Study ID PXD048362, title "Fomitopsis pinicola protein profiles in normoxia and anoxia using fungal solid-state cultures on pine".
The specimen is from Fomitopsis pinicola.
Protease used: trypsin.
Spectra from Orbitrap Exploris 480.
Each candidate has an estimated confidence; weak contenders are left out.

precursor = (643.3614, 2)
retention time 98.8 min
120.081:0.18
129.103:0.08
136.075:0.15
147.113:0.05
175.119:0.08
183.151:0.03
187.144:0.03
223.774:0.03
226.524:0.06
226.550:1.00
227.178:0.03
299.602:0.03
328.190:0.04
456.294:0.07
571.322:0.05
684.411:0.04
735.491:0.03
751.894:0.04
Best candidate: [Gln->pyro-Glu]-QLTYLIDAPLR
Reliability: 90%
Alternative assignments: none
Formula: C60H96N14O17
Precursor error: +0.4 ppm
Share of listed intensity explained: 19%
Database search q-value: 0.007
Source protein: Elongation factor 1-gamma (FOMPIDRAFT_1025472, S8DUG1)
Position in protein: 174-184
Neutral mass: 1284.708 Da
Interpreted peaks:
m/z 136.075: immonium Y
m/z 175.119: y1
m/z 456.294: y4
m/z 571.322: y5
m/z 684.411: y6